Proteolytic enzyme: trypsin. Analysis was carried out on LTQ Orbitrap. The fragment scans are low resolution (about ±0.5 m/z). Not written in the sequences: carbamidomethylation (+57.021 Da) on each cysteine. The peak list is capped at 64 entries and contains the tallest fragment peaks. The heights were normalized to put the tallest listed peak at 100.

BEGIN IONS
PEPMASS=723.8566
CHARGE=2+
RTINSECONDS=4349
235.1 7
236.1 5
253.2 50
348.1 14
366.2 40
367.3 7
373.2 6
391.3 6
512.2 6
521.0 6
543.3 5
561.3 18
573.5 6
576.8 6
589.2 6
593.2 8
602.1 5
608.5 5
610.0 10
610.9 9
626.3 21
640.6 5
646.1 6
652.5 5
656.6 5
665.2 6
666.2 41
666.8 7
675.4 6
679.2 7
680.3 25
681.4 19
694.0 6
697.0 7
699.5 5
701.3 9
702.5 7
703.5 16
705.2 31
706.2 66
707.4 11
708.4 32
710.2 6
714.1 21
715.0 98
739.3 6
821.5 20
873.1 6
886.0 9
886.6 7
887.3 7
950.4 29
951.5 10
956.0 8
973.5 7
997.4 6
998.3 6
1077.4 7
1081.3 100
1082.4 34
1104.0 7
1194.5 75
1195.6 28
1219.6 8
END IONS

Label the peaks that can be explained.
y3 +YGK[+6.0201]	373.2
y5 +ST	561.3
y6 +F	708.4
y7 +I	821.5
y8 +E	950.4
y9 +M	1081.3
y10 +I	1194.5
y11++ +H	666.2
b2 +DH	253.2
b3 +I	366.2
b5 +ME	626.3
b6 +I	739.3
b8 +FS	973.5
y5-H2O	543.3
b2-H2O	235.1
b3-H2O	348.1
b10-H2O	1219.6
prec-H2O++	715.0
b3 13C	367.3
y8 13C	951.5
y9 13C	1082.4
y10 13C	1195.6

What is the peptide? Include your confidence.
DHIMEIFSTYGK[+6.0201] (0.99)

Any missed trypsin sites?
No missed sites.

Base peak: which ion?
The peak at m/z 1081.3 is the ion y9, which here means the last 9 residues (MEIFSTYGK), charge 1+.

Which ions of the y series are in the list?
y3, y5, y6, y7, y8, y9, y10 and y11.

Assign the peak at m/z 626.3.
The signal at m/z 626.3 corresponds to b5, namely the first 5 residues (DHIME), charge 1+.